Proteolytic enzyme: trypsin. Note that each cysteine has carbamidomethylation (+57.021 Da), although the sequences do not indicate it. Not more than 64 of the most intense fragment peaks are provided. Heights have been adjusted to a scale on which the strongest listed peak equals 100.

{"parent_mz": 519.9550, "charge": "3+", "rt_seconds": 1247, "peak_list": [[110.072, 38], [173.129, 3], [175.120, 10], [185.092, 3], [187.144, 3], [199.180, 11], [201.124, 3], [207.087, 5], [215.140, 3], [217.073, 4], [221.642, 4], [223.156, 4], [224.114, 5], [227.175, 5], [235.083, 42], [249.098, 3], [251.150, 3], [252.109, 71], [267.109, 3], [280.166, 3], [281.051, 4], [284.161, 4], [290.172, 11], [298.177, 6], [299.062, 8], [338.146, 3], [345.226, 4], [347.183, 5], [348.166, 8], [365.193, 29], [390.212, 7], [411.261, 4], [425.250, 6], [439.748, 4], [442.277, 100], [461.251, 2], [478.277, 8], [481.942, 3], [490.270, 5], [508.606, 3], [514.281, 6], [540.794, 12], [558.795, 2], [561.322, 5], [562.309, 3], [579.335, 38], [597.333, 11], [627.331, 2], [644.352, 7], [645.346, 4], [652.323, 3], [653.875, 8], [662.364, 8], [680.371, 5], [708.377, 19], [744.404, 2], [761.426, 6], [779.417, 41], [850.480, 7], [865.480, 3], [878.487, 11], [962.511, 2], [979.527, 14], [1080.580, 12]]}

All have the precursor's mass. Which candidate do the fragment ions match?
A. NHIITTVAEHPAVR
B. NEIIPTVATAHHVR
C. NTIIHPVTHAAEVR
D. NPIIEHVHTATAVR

A; NHIITTVAEHPAVR. Compare the matched b and y ions: 23 for A, 1 for B, 6 for C and 2 for D.

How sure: 0.99
Ion assignments:
110.07 → imm. H
173.13 → internal TV-CO
175.12 → y1
187.14 → internal IT-CO
199.18 → internal II-CO
201.12 → internal TV
215.14 → internal IT
221.64 → y4²⁺
223.16 → internal HI-CO
224.11 → a2
227.18 → internal II
235.08 → b2-NH3
249.10 → internal EH-H2O
251.15 → internal HI
252.11 → b2
267.11 → internal EH
290.17 → b5²⁺
338.15 → internal AEH
345.23 → y3
347.18 → b3-H2O
348.17 → b3-NH3
365.19 → b3
390.21 → y7²⁺
425.25 → y4-NH3
439.75 → y8²⁺
442.28 → y4
461.25 → b4-NH3
478.28 → b4
481.94 → y13³⁺
490.27 → b9²⁺
514.28 → p-NH3³⁺
540.79 → y10²⁺
558.80 → b10²⁺
561.32 → b5-H2O
562.31 → b5-NH3
579.34 → b5
597.33 → y11²⁺
653.88 → y12²⁺
662.36 → b6-H2O
680.37 → b6
708.38 → y6
761.43 → b7-H2O
779.42 → y7
850.48 → b8
878.49 → y8
979.53 → b9
1080.58 → y10